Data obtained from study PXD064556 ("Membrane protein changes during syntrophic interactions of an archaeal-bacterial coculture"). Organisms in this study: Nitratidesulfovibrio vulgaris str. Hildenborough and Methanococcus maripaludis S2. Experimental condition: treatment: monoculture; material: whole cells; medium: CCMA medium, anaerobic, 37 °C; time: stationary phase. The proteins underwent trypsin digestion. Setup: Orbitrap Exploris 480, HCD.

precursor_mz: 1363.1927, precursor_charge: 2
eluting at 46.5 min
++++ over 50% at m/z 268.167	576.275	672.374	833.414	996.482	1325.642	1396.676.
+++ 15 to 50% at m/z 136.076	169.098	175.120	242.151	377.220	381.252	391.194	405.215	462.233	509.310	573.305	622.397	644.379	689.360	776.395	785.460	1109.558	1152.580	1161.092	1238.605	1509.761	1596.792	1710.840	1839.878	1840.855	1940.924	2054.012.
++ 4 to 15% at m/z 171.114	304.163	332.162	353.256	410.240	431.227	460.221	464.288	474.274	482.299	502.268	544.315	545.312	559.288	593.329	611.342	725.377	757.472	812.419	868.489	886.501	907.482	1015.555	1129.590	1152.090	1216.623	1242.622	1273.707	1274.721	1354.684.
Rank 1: LGAYPAVLTENSLASELYGSINASER
Assignment confidence: 99%
Modified residues: none | Cleavages seen: 24 of 25 | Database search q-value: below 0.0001 | Protein: CTP synthase (pyrG, Q6LYU4) | Protein's organism: Methanococcus maripaludis | Stretches of unproven order: L1-G2
Ion assignments: y1 175.120, y2 304.163, y3 391.194, y4 462.233, y5 576.275, y6 689.360, y7 776.395, y8 833.414, y9 996.482, y10 1109.558, y11 1238.605, y12 1325.642, y13 1396.676, y14 1509.761, y15 1596.792, y16 1710.840, y17 1839.878, y18 1940.924, y19 2054.012, y22^2+ 1161.092, y23^2+ 1242.622, b2 171.114, b3 242.151, b4 405.215, b5 502.268, b6 573.305, b7 672.374, b8 785.460, b9 886.501, b10 1015.555, b11 1129.590, b12 1216.623, y22-H2O^2+ 1152.090, y22-NH3^2+ 1152.580, b9-H2O 868.489, a4 377.220, a5 474.274, a6 545.312, a7 644.379, prec-NH3^2+ 1354.684, PA internal 169.098, PAV internal 268.167, AYP internal 332.162, PAVL internal 381.252, PAVLT internal 482.299, PAVLTE internal 611.342, Y immonium 136.076